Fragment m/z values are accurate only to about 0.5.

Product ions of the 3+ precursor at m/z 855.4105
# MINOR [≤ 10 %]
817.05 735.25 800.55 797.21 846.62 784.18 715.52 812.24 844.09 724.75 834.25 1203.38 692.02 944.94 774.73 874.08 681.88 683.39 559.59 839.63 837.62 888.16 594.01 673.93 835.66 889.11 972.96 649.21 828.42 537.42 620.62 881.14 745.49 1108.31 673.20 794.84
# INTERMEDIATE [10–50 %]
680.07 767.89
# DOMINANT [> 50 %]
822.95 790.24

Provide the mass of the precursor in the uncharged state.
Computed: 2563.210 Da. Method: (m/z − 1.00728) × 3.

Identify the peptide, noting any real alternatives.
1. [TMT6plex]-K[TMT6plex]K[TMT6plex]ELGDAYVS[Phospho]S[Phospho]DEEF (99%)

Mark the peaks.
594.01 (b4++), 680.07 (b6++), 715.52 (b7++), 797.21 (b8++), 846.62 (b9++), 1108.31 (y9-H3PO4), 767.89 (b14-H3PO4+++), 822.95 (precursor-H3PO4+++)

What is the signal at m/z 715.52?
The signal at m/z 715.52 is annotated b7++: the first 7 residues (KKELGDA), charge 2+.

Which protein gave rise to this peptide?
Elongation factor 3A (YEF3, P16521), residues 1030 to 1044.

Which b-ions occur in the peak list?
b4, b6, b7, b8 and b9.